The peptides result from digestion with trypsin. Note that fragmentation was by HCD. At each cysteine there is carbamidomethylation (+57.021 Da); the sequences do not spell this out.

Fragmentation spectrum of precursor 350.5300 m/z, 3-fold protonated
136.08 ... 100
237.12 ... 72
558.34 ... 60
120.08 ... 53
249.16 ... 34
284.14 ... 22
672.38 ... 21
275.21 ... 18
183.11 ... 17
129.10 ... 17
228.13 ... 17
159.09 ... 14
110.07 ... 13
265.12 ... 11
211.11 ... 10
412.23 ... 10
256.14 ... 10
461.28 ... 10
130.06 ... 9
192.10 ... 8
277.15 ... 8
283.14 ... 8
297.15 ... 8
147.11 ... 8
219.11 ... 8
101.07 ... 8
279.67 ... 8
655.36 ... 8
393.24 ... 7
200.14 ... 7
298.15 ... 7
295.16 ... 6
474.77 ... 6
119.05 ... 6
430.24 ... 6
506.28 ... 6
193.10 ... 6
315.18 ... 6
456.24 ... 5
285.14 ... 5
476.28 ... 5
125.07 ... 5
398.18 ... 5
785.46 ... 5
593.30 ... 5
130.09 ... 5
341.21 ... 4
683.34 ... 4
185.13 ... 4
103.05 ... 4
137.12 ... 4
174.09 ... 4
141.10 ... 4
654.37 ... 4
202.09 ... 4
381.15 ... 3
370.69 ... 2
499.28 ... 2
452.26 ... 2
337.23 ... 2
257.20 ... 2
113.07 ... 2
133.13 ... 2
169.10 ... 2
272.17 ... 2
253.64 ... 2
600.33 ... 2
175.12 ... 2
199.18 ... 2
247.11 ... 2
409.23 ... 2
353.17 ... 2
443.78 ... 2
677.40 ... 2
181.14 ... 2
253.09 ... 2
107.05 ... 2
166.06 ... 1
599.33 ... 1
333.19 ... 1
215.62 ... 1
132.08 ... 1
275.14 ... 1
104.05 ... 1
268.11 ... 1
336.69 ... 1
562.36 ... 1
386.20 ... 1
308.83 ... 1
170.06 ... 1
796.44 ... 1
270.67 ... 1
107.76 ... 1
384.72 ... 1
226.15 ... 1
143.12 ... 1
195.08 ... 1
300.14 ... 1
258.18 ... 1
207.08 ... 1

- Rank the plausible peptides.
  TYLNPWKK
Confidence: 99%
Runners-up: none found

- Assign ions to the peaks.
  147.11 y1 +K
275.21 y2 +K
461.28 y3 +W
558.34 y4 +P
279.67 y4^2
672.38 y5 +N
336.69 y5^2
785.46 y6 +L
393.24 y6^2
474.77 y7^2 +Y
265.12 b2 +TY
129.10 y1-18
130.09 y1-17
257.20 y2-18
258.18 y2-17
655.36 y5-17
384.72 y6-17^2
247.11 b2-18
237.12 a2
200.14 int(LN-28)
228.13 int(LN)
249.16 int(YL-28)
256.14 int(PW-28)
277.15 int(YL)
284.14 int(PW)
315.18 int(WK)
398.18 int(NPW)
412.23 int(PWK)
136.08 imm(Y)
159.09 imm(W)

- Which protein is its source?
  Serine/threonine-protein kinase Chk1 (CHEK1, O14757), residues 226 to 233.

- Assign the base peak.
  Peak m/z 136.08 -> imm(Y): the immonium ion of tyrosine.